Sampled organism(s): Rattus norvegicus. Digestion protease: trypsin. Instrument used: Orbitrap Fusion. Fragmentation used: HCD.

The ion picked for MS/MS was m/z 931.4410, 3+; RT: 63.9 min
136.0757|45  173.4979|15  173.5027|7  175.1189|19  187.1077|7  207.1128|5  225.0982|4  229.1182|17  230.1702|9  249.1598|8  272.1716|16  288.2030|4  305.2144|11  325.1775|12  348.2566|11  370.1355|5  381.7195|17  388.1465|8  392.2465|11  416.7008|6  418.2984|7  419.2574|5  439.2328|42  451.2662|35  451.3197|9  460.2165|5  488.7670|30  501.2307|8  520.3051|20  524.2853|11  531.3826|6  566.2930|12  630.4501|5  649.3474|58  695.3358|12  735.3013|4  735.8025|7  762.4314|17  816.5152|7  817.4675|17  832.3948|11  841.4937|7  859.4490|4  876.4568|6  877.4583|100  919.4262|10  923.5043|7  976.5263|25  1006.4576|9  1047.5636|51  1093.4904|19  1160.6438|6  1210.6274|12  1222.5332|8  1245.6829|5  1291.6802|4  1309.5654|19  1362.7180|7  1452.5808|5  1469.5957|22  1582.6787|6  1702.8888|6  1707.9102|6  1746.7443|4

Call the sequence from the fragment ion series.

The precursor at m/z 931.4410 with charge 3+ has a neutral mass of 2791.301 Da.

With water plus a proton (19.018) as the starting point, the y ladder from the C-terminus reads:
y1 175.1189: +156.1011 = R
y2 288.2030: +113.0841 = L/I
y3 451.2662: +163.0632 = Y
y4 566.2930: +115.0268 = D
y5 695.3358: +129.0428 = E
y6 832.3948: +137.0590 = H
y7 919.4262: +87.0314 = S
y8 1006.4576: +87.0314 = S
y9 1093.4904: +87.0328 = S
y10 1222.5332: +129.0428 = E
y11 1309.5654: +87.0322 = S
y12 1469.5957: +160.0303 = C(+57.02)
y13 1582.6787: +113.0830 = L/I
From the end of the y ladder to the whole peptide (MH+): 1209.63 = a gap, not read here

Reading from the N-terminal end, the b series starts at a proton (1.007):
b1 392.2465: +391.2392 = S with the terminal +304.21
b2 520.3051: +128.0586 = Q
b3 649.3474: +129.0423 = E
b4 762.4314: +113.0840 = L/I
b5 877.4583: +115.0269 = D
b6 976.5263: +99.0680 = V
b7 1047.5636: +71.0373 = A
b8 1210.6274: +163.0638 = Y

The peptide assignment is (+304.21)-SQEIDVAYIC(+57.02)SESSSHEDYIR, for which the calculated mass is 2791.293 Da. The mass differences alone cannot distinguish L from I.

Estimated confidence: high
Peak labels:
- 136.08: Y immonium
- 175.12: y(1)
- 225.10: int SH
- 229.12: int ID
- 288.20: y(2)
- 305.21: cleaved tag
- 392.25: b(1)
- 416.70: y(6) 2+
- 451.27: y(3)
- 460.22: y(7) 2+
- 520.31: b(2)
- 566.29: y(4)
- 649.35: b(3)
- 695.34: y(5)
- 735.30: y(12) 2+
- 735.80: y(12) 2+ M+1
- 762.43: b(4)
- 832.39: y(6)
- 859.45: b(5)-H2O
- 877.46: b(5)
- 919.43: y(7)
- 976.53: b(6)
- 1006.46: y(8)
- 1047.56: b(7)
- 1093.49: y(9)
- 1210.63: b(8)
- 1222.53: y(10)
- 1309.57: y(11)
- 1452.58: y(12)-NH3
- 1469.60: y(12)
- 1582.68: y(13)